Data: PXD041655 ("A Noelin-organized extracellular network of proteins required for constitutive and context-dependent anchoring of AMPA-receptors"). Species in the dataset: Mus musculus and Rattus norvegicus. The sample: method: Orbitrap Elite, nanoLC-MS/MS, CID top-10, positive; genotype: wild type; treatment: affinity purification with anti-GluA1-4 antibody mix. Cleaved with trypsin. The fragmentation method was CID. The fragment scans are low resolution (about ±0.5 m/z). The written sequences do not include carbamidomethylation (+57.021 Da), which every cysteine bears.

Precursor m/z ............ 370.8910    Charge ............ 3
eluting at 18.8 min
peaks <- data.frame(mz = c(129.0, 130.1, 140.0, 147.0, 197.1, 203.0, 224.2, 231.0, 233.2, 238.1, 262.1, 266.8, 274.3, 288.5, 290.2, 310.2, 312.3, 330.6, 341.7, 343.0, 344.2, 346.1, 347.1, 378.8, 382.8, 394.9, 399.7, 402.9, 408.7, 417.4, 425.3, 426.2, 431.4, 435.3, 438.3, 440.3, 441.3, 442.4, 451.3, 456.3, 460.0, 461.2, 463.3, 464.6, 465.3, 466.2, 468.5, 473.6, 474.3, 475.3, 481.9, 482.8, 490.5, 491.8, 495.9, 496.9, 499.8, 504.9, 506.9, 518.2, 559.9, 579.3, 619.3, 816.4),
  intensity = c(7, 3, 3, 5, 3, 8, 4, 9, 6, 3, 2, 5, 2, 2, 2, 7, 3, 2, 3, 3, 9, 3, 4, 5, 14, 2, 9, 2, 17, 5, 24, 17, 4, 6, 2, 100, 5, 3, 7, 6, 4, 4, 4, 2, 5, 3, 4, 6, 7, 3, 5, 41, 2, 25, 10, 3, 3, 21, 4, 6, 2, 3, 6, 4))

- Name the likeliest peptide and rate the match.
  {"KLLHTGNSLK": "95%"}

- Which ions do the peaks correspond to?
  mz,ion
147.0,y1
347.1,y3
461.2,y4
231.0,y4^2+
518.2,y5
619.3,y6
310.2,y6^2+
378.8,y7^2+
491.8,y9^2+
382.8,b7^2+
482.8,b9^2+

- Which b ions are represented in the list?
  b7 and b9.